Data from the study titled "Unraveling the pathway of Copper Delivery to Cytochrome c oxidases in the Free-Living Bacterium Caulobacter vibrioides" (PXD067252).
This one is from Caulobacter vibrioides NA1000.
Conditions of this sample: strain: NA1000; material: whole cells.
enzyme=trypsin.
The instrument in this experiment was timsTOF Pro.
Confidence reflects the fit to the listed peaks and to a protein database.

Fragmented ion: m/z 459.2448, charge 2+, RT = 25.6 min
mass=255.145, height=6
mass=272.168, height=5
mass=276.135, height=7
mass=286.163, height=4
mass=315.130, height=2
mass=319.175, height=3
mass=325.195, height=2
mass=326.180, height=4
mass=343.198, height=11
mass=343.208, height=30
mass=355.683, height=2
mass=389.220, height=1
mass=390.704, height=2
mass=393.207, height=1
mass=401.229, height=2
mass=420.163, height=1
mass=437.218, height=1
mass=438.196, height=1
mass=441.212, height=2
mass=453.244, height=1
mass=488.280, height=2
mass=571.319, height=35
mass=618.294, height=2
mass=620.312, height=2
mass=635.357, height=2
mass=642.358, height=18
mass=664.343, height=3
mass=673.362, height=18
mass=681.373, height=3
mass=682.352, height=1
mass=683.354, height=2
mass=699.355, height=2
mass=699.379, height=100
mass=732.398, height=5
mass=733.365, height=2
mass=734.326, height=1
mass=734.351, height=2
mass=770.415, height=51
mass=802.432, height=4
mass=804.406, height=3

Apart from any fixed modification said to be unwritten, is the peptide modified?
No, nothing to report.

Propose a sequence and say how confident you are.
1) FAGALDAPR (99%)

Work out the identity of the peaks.
255.145: y(2)-NH3, 272.168: y(2), 276.135: b(3), 286.163: y(5)^2, 325.195: y(3)-H2O, 326.180: y(3)-NH3, 343.208: y(3), 441.212: y(4)-NH3, 571.319: y(5), 642.358: y(6), 681.373: y(7)-H2O, 682.352: y(7)-NH3, 699.379: y(7), 770.415: y(8)

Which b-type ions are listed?
b3.

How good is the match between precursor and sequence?
The calculated m/z is 459.2456, so the error is -1.8 ppm.

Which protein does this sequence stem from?
Ferrichrome-iron receptor (CCNA_01856, A0A0H3C999), residues 312 to 320.

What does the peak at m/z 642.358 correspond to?
m/z: 642.358 | Ion: y(6) | Description: the last 6 residues (ALDAPR), charge 1+